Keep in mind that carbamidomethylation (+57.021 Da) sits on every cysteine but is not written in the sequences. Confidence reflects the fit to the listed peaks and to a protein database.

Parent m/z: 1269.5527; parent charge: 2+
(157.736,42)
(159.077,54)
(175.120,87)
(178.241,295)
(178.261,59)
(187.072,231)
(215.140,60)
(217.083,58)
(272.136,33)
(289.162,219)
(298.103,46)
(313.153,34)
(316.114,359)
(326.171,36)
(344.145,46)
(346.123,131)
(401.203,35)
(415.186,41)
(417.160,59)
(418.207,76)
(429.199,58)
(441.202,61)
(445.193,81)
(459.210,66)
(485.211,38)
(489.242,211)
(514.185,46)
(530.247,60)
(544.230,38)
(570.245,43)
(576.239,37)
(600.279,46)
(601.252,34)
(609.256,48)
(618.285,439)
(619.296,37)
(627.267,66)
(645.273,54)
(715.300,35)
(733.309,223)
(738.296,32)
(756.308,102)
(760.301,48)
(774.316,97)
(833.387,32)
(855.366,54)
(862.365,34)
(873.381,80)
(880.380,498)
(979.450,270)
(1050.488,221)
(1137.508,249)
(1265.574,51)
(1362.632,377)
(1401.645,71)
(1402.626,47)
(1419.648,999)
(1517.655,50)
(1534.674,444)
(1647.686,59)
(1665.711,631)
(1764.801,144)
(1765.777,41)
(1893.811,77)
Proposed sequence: GEEITDEVMDGPQSAVFDEAENR (prob. 0.99)
Molecular formula: C104H160N28O44S
Calculated monoisotopic mass: 2537.0864 Da
Precursor error: +1.8 ppm
Explained intensity: 87%
Cleavages seen: 21 of 22
From protein: Ornithine carbamoyltransferase (Moth_2286, Q2RG66)
Species: Moorella thermoacetica
Residues the ladder does not order: G1-E2
Peak labels: y1 175.120, y2 289.162, y3 418.207, y4 489.242, y5 618.285, y6 733.309, y7 880.380, y8 979.450, y9 1050.488, y10 1137.508, y11 1265.574, y12 1362.632, y13 1419.648, y14 1534.674, y15 1665.711, y16 1764.801, y17 1893.811, b2 187.072, b3 316.114, b4 429.199, b5 530.247, b6 645.273, b7 774.316, b8 873.381, y2-NH3 272.136, y5-H2O 600.279, y5-NH3 601.252, y6-H2O 715.300, y7-H2O 862.365, y13-H2O 1401.645, y13-NH3 1402.626, y14-NH3 1517.655, b3-H2O 298.103, b6-H2O 627.267, b7-H2O 756.308, b8-H2O 855.366, a2 159.077, a4 401.203, int IT 215.140, int TD 217.083, int PQS 313.153, int DEV 344.145, int TDE 346.123, int TDEV 445.193, int EITD 459.210

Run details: Sample species: Moorella thermoacetica ATCC 39073. Sample details: strain: ATCC 39073. Digest: trypsin. Spectra from Orbitrap Fusion Lumos, fragmentation method HCD.